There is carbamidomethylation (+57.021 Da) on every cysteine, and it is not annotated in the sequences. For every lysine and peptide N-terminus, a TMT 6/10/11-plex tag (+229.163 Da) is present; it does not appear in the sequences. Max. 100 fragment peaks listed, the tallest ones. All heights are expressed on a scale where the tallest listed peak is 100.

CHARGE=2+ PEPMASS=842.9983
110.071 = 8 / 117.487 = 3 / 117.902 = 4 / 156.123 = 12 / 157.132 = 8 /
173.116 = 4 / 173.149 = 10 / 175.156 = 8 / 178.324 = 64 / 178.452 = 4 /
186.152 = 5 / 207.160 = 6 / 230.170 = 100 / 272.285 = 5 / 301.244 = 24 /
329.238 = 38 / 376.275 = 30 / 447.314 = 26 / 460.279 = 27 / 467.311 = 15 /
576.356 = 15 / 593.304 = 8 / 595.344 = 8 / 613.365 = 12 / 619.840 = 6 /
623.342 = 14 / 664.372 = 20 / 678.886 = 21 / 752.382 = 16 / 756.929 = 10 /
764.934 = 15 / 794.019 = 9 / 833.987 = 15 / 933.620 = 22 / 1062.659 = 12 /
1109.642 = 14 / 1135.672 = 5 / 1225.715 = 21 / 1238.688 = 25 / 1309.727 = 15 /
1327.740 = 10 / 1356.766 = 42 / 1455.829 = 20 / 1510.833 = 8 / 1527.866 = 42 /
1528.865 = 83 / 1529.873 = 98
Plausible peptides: {"VMYEKEAK": "99%"}
Theoretical neutral mass: 1683.9838 Da
Precursor mass error: -1.0 ppm
Explained intensity: 52%
Backbone bonds with an ion: 7 of 7
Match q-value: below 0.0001
Protein: Tubulin-specific chaperone A (TBCA, O75347)
Residues: 24-31
Measured neutral mass: 1683.982 Da
Identified fragments:
y(1)+: 376.275
y(2)+: 447.314
y(3)+: 576.356
y(4)+: 933.620
y(4)++: 467.311
y(5)+: 1062.659
y(6)+: 1225.715
y(6)++: 613.365
y(7)+: 1356.766
y(7)++: 678.886
b(1)+: 329.238
b(2)+: 460.279
b(3)+: 623.342
b(4)+: 752.382
b(5)+: 1109.642
b(6)+: 1238.688
b(6)++: 619.840
b(7)+: 1309.727
a(1)+: 301.244
a(3)+: 595.344
parent-H2O++: 833.987
intact tag: 230.170

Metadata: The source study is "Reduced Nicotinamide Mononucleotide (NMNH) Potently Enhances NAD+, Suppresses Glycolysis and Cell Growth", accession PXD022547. In terms of species, the sample is from Homo sapiens. Conditions of this sample: material: cultured cells. The proteins underwent trypsin digestion. Peptides were fragmented with HCD and the spectra were recorded on Orbitrap Fusion Lumos.